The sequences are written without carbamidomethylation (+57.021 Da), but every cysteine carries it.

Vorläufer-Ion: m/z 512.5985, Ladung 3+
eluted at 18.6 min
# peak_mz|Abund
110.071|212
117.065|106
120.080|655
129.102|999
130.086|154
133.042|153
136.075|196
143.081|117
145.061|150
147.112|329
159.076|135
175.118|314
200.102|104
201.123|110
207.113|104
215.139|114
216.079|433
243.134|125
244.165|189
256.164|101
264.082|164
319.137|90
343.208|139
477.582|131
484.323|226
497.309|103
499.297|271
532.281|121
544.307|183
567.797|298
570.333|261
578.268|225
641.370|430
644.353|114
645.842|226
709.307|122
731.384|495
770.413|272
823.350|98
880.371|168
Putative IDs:
- SGTGVAFTRDPATGAK: fairly confident, 90%
Modified residues: none; Elemental formula: C65H106N20O23; Precursor error: -0.2 ppm; Backbone bonds with an ion: 6 of 15; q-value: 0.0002; Precursor neutral mass: 1534.774 Da
Peak annotations: y1-H2O (129.102) | immonium F (120.080) | y1 (147.112) | y11(2+) (567.797) | y13(2+) (645.842) | y6 (544.307) | y1-NH3 (130.086) | b2 (145.061) | y10(2+) (532.281) | y2-NH3 (201.123) | a2 (117.065)
Likely interfering peptide: AALEAAGVPAR [z=2] - b2 (143.081) | y1 (175.118) | b3 (256.164) | y3 (343.208) | y5 (499.297) | y6 (570.333) | y7 (641.370) | y8 (770.413)

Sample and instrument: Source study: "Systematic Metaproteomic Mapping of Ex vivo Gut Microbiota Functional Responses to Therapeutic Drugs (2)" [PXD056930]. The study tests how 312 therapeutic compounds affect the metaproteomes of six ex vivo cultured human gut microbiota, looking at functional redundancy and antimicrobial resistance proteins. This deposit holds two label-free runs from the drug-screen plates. Protein cleavage by trypsin. Which instrument and fragmentation? Orbitrap Exploris 480 and HCD.